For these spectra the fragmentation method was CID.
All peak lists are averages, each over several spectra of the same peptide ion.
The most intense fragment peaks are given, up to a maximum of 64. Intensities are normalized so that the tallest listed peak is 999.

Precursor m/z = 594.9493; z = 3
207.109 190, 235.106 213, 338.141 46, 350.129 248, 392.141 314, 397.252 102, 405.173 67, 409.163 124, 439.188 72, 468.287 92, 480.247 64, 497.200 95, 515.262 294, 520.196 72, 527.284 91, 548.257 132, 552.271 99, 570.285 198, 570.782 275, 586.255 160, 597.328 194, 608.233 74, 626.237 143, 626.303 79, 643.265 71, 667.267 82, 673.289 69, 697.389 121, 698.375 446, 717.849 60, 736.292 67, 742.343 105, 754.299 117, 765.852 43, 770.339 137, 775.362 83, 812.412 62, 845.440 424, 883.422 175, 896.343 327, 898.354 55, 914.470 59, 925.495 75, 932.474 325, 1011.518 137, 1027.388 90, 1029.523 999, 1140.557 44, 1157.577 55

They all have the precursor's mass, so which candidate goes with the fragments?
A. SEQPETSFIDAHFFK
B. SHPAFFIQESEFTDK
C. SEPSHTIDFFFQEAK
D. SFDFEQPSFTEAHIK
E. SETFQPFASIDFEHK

Best fit: D
b and y ions matched to peaks: 0 for A, 0 for B, 0 for C, 14 for D and 1 for E.

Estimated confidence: 99%
Annotation:
207.11 a2
235.11 b2
338.14 internal EAH
350.13 b3
392.14 internal DFE
397.25 y3
405.17 internal FEQ
439.19 internal TEAH
468.29 y4
497.20 b4
515.26 y9(2+)
520.20 internal DFEQ
570.29 y10-H2O(2+)
570.78 y10-NH3(2+)
597.33 y5
608.23 b5-H2O
626.24 b5
698.38 y6
736.29 b6-H2O
754.30 b6
765.85 y13-H2O(2+)
845.44 y7
914.47 y8-H2O
932.47 y8
1011.52 y9-H2O
1029.52 y9
1140.56 y10-NH3
1157.58 y10